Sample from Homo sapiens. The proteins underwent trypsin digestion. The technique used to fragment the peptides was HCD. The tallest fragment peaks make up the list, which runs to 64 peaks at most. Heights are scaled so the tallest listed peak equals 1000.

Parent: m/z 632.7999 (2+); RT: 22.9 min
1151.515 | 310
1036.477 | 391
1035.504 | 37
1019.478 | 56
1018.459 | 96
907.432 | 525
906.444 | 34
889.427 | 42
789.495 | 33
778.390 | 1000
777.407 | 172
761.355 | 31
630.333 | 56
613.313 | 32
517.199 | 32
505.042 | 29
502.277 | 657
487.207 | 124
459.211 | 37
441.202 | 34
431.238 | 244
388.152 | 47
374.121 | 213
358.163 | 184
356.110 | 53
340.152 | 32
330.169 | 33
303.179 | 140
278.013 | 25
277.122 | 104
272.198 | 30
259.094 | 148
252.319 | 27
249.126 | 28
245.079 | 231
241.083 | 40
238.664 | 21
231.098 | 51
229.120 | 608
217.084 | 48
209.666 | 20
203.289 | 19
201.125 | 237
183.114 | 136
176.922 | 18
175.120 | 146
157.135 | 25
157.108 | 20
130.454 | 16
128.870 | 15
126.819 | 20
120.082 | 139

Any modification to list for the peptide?
Yes, it bears deamidation on Q6.

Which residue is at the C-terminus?
R = arginine.

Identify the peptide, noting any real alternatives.
LDEEFQ(deam)AQQR
Probability: 99%

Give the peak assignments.
y1 175.120
y2 303.179
y3 431.238
y4 502.277
y6 778.390
y7 907.432
y8 1036.477
y9 1151.515
b2 229.120
b3 358.163
b4 487.207
y1-H2O 157.108
y7-H2O 889.427
y8-H2O 1018.459
b3-H2O 340.152
a2 201.125
a3 330.169
a4 459.211
DE-CO internal 217.084
EE-CO internal 231.098
EE-H2O internal 241.083
DE internal 245.079
EF-CO internal 249.126
EE internal 259.094
EF internal 277.122
DEE-H2O internal 356.110
DEE internal 374.121
imm(F) 120.082